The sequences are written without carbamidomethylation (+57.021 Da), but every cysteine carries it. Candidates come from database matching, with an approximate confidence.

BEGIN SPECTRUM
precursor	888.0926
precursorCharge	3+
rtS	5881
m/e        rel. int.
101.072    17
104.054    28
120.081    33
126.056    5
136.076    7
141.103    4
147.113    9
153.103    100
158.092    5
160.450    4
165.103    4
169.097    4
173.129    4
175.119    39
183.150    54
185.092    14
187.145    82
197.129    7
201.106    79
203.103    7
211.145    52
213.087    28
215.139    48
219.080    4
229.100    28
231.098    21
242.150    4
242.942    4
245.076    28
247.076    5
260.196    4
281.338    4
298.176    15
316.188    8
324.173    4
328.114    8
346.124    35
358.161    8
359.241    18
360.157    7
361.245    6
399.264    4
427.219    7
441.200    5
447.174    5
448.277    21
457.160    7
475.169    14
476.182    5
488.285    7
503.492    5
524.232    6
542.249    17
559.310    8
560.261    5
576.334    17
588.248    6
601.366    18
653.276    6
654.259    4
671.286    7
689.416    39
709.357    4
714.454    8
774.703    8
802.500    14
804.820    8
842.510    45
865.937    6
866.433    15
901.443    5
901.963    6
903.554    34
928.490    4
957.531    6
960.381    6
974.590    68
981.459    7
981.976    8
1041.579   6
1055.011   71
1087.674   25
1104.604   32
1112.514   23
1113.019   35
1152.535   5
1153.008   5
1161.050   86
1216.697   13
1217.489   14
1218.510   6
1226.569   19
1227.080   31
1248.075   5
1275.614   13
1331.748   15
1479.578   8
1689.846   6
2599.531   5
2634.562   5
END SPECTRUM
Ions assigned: 101.07 immonium Q, 104.05 immonium M, 120.08 immonium F, 158.09 y1-NH3, 175.12 y1, 183.15 a2, 211.15 b2, 324.17 b3-H2O, 359.24 y3, 360.16 int. PDF, 488.29 y4, 588.25 int. PMPDF, 601.37 y5, 714.45 y6, 842.51 y7, 865.94 y14++, 901.44 y15++, 957.53 y8, 981.46 y16++, 1055.01 y17++, 1104.60 y9, 1112.51 y18++, 1113.02 y18++ 13C, 1152.54 b19++, 1161.05 y19++, 1226.57 y20++, 1227.08 y20++ 13C
Ranked matches:
1) IPMPDFCAPREEDFDQLLEALR: firm, 99%
Mods: only the fixed ones; Chemical formula: C117H180N30O37S2; Monoisotopic mass: 2661.2567 Da; Source protein: Paladin (PALD1, Q9ULE6); Location: 625-646; Observed mass: 2661.256 Da; Order taken from the database: I1-P2, P9-D13, A20-L21

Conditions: The analysed material came from Homo sapiens. Cytoplasmic protein fraction of SW480 cells, digested for shotgun proteomics and analysed by LC-MS/MS on a Q Exactive. Protein cleavage by trypsin. How were the ions fragmented? By HCD.